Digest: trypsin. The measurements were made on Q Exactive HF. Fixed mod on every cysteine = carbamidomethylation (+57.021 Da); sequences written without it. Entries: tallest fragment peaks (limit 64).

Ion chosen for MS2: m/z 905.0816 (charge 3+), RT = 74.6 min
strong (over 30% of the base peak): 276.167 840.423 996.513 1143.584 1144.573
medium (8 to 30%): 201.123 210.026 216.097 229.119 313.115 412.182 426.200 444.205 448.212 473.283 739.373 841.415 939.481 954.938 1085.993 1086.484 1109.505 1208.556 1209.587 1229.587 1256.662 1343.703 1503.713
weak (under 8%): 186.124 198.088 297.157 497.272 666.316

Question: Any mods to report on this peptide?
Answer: No, there is none to report.

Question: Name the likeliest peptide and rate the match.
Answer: IDNTVFDGCSTCSIFGVTYKGDTR
Posterior probability: 0.99

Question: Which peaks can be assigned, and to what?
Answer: 276.167 y2, 448.212 y4, 739.373 y6, 840.423 y7, 939.481 y8, 996.513 y9, 1143.584 y10, 1256.662 y11, 1343.703 y12, 1503.713 y13, 954.938 y17++, 1085.993 y19++, 229.119 b2, 444.205 b4, 216.097 y4-NH3++, 426.200 b4-H2O, 201.123 a2, 186.124 int. KG

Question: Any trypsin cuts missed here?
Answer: It contains 1, located after K20.